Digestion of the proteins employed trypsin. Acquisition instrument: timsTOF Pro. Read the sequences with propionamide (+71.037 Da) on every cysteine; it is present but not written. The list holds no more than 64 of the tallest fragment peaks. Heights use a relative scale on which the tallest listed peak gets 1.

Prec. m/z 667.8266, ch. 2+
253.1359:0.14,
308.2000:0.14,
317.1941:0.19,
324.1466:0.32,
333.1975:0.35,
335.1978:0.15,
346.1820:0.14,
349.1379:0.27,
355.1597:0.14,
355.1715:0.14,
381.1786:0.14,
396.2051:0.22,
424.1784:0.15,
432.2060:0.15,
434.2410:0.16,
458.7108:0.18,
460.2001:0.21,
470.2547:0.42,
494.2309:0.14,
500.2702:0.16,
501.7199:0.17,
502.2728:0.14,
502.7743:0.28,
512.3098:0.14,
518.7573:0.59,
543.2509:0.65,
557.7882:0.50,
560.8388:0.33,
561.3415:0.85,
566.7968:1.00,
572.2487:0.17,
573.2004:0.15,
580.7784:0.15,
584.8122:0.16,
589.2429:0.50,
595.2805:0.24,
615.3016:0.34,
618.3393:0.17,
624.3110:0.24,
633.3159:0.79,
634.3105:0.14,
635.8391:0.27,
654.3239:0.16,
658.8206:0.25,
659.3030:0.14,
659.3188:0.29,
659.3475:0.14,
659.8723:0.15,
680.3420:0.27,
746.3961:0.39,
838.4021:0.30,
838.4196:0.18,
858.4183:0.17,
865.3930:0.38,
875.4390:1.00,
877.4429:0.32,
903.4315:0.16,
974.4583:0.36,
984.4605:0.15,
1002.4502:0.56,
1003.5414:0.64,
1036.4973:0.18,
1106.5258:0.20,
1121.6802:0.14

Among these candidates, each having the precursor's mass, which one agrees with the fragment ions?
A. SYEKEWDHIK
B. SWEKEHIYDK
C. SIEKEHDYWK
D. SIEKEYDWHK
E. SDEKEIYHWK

Choose E, SDEKEIYHWK. The b and y ions that match come to 1 for A, 1 for B, 3 for C, 3 for D and 13 for E.

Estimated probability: 0.99
Marked peaks:
* 324.1466 = internal HW
* 333.1975 = y2
* 460.2001 = b4
* 470.2547 = y3
* 500.2702 = internal EKEI
* 502.2728 = y7++
* 557.7882 = y8-H2O++
* 566.7968 = y8++
* 589.2429 = b5
* 615.3016 = y9-H2O++
* 624.3110 = y9++
* 633.3159 = y4
* 658.8206 = precursor-H2O++
* 659.3030 = precursor-NH3++
* 659.3188 = precursor-H2O++ isotope
* 746.3961 = y5
* 858.4183 = y6-NH3
* 865.3930 = b7
* 875.4390 = y6
* 974.4583 = a8
* 984.4605 = b8-H2O
* 1002.4502 = b8
* 1003.5414 = y7